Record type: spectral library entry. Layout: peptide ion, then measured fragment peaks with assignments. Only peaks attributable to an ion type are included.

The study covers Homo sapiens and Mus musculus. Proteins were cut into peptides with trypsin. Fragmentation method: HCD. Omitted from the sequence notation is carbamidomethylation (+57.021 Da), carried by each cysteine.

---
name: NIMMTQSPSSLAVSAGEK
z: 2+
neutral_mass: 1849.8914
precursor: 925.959
mass: [101.071, 104.053, 129.103, 147.113, 200.140, 228.134, 230.114, 263.088, 331.180, 333.178, 359.175, 364.136, 404.215, 490.217, 491.247, 590.315, 661.357, 861.461, 1045.553, 1132.585, 1260.642, 1361.688, 1492.733]
y: [18, 23, 8, 10, 84, 100, 7, 9, 8, 12, 72, 11, 9, 12, 34, 17, 14, 7, 64, 46, 13, 23, 14]
ion: ["imm. Q", "imm. M", "y1-H2O", "y1", "a2", "b2", "internal TQ", "internal MM", "a3", "y3", "b3", "internal MMT", "y4", "b4", "y5", "y6", "y7", "y9", "y11", "y12", "y13", "y14", "y15"]
Certainty: 99%

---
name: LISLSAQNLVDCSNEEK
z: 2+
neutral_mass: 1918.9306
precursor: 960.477
mass: [129.103, 147.113, 199.181, 227.176, 296.197, 314.208, 328.187, 606.269, 766.302, 881.328, 980.406, 1093.480, 1207.527, 1318.570, 1335.596, 1406.624, 1493.659, 1693.774]
y: [22, 23, 100, 75, 56, 68, 84, 20, 40, 83, 80, 28, 40, 20, 17, 29, 46, 19]
ion: ["y1-H2O", "y1", "a2", "b2", "b3-H2O", "b3", "internal LVD", "y5", "y6", "y7", "y8", "y9", "y10", "y11-NH3", "y11", "y12", "y13", "y15"]
Certainty: 99%